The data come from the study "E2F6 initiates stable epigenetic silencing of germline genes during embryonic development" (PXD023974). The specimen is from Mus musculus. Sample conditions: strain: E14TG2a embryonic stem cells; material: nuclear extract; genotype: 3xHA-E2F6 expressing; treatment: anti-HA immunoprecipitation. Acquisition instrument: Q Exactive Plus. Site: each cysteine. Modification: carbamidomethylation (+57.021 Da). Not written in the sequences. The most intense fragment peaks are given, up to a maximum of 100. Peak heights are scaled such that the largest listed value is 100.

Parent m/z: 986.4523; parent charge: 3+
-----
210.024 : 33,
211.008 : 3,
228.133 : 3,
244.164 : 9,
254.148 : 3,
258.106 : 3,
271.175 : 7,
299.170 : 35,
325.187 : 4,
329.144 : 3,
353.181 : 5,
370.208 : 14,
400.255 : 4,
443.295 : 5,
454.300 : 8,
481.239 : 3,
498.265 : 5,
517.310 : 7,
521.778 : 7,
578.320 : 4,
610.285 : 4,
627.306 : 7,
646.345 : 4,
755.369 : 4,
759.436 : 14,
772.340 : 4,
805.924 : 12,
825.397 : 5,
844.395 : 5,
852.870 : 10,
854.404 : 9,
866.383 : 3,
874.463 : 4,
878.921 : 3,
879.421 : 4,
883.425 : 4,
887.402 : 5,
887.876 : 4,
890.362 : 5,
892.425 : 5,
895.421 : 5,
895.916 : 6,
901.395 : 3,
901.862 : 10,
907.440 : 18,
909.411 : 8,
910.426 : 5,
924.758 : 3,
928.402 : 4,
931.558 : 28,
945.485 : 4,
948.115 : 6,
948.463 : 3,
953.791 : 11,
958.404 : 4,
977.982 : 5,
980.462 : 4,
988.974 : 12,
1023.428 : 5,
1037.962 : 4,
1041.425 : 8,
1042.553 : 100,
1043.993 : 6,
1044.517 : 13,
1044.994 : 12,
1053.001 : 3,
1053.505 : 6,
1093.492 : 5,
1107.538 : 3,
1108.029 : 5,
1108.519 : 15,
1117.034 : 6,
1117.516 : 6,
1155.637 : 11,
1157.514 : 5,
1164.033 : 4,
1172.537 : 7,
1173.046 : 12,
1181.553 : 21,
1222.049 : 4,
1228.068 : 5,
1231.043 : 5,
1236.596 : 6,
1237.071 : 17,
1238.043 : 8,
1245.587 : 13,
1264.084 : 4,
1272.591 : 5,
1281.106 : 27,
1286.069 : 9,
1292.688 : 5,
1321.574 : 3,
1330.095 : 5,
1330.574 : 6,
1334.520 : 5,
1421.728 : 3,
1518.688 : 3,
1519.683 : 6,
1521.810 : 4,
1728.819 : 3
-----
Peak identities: 517.310 -> y4 | 646.345 -> y5 | 759.436 -> y6 | 874.463 -> y7 | 945.485 -> y8 | 1042.553 -> y9 | 521.778 -> y9(2+) | 1155.637 -> y10 | 578.320 -> y10(2+) | 1292.688 -> y11 | 1421.728 -> y12 | 1037.962 -> y17(2+) | 1330.095 -> y22(2+) | 924.758 -> y23(3+) | 299.170 -> b3 | 370.208 -> b4 | 498.265 -> b5 | 627.306 -> b6 | 755.369 -> b7 | 883.425 -> b8 | 901.862 -> b15(2+) | 958.404 -> b16(2+) | 878.921 -> y15-H3PO4(2+) | 907.440 -> y16-H3PO4(2+) | 988.974 -> y17-H3PO4(2+) | 1053.001 -> y18-H3PO4(2+) | 1093.492 -> y18-NH3(2+) | 1117.034 -> y19-H3PO4(2+) | 1157.514 -> y19-NH3(2+) | 1181.553 -> y20-H3PO4(2+) | 1222.049 -> y20-NH3(2+) | 1245.587 -> y21-H3PO4(2+) | 1286.069 -> y21-NH3(2+) | 1281.106 -> y22-H3PO4(2+) | 1321.574 -> y22-NH3(2+) | 353.181 -> b4-NH3 | 481.239 -> b5-NH3 | 610.285 -> b6-NH3 | 866.383 -> b8-NH3 | 1172.537 -> b11-H3PO4 | 852.870 -> b15-H3PO4(2+) | 909.411 -> b16-H3PO4(2+) | 271.175 -> a3 | 953.791 -> prec-H3PO4(3+) | 980.462 -> prec-H2O(3+) | 228.133 -> internal NI | 258.106 -> internal QE | 329.144 -> internal AQE | 879.421 -> y15-H3PO4(2+)+i | 1053.505 -> y18-H3PO4(2+)+i
Leading candidate: ANIAQEQQYGS(+79.97)HEEHLPADLETLQR (firm)
Elemental formula: C122H190N37O47P | Precursor error: -0.1 ppm | Explained intensity: 57% | Taxon: Mus musculus